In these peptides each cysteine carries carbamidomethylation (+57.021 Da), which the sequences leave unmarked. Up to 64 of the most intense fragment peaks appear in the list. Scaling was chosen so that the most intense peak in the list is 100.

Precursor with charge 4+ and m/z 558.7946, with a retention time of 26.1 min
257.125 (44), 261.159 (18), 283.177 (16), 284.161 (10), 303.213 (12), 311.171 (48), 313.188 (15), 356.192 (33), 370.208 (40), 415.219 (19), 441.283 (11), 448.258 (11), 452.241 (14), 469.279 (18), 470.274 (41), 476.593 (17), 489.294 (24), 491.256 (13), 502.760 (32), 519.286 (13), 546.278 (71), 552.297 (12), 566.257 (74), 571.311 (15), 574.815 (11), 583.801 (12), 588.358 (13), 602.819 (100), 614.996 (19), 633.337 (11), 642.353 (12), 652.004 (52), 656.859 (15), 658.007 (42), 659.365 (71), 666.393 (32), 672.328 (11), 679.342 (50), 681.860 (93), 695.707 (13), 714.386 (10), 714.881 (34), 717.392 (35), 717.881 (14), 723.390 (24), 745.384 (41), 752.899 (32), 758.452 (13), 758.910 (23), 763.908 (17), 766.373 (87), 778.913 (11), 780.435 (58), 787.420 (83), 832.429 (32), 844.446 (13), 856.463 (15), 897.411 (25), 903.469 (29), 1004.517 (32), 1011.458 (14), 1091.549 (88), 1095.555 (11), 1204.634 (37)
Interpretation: FIEMGKDVFQAAHVNELKR
Confidence: 0.90
Modifications: none | Matched intensity: 11% | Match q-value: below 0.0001 | Protein match: DUF676 domain-containing protein (BHS09_31185, A0AAE6G4Y3) | Position in protein: 45-63 | Organism: Myxococcus xanthus
Identified fragments:
257.125 44 unknown
261.159 18 b2
283.177 16 unknown
284.161 10 unknown
303.213 12 y2
311.171 48 unknown
313.188 15 unknown
356.192 33 unknown
370.208 40 unknown
415.219 19 unknown
441.283 11 unknown
448.258 11 y7++
452.241 14 unknown
469.279 18 unknown
470.274 41 unknown
476.593 17 unknown
489.294 24 unknown
491.256 13 unknown
502.760 32 unknown
519.286 13 unknown
546.278 71 unknown
552.297 12 unknown
566.257 74 unknown
571.311 15 y15+++
574.815 11 y10-NH3++
583.801 12 unknown
588.358 13 unknown
602.819 100 unknown
614.996 19 y16+++
633.337 11 unknown
642.353 12 y5-NH3
652.004 52 unknown
656.859 15 y11++
658.007 42 y17+++
659.365 71 unknown
666.393 32 unknown
672.328 11 unknown
679.342 50 unknown
681.860 93 unknown
695.707 13 y18+++
714.386 10 unknown
714.881 34 unknown
717.392 35 unknown
717.881 14 unknown
723.390 24 unknown
745.384 41 unknown
752.899 32 unknown
758.452 13 y6
758.910 23 unknown
763.908 17 y13++
766.373 87 unknown
778.913 11 unknown
780.435 58 unknown
787.420 83 unknown
832.429 32 unknown
844.446 13 unknown
856.463 15 y15++
897.411 25 unknown
903.469 29 unknown
1004.517 32 unknown
1011.458 14 unknown
1091.549 88 unknown
1095.555 11 unknown
1204.634 37 unknown
Likely interfering peptide: VGAQIISTADEVWKR, charge 3, m/z 558.31; its peaks: 356.192 b4, 469.279 b5, 489.294 y3, 588.358 y4, 832.429 y6, 903.469 y7, 1004.517 y8, 1091.549 y9, 1204.634 y10

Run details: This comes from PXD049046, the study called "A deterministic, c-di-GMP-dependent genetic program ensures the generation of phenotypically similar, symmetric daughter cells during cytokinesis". Sample: Myxococcus xanthus. Conditions of this sample: material: cells; treatment: biotin 100 µM and cephalexin 35 µg/ml; time: 4 h; medium: 1% CTT liquid medium; extract: streptavidin enrichment of biotinylated proteins, on-bead tryptic digest. The digestion used trypsin. The spectra come from Orbitrap Exploris 480, and fragmentation was by HCD.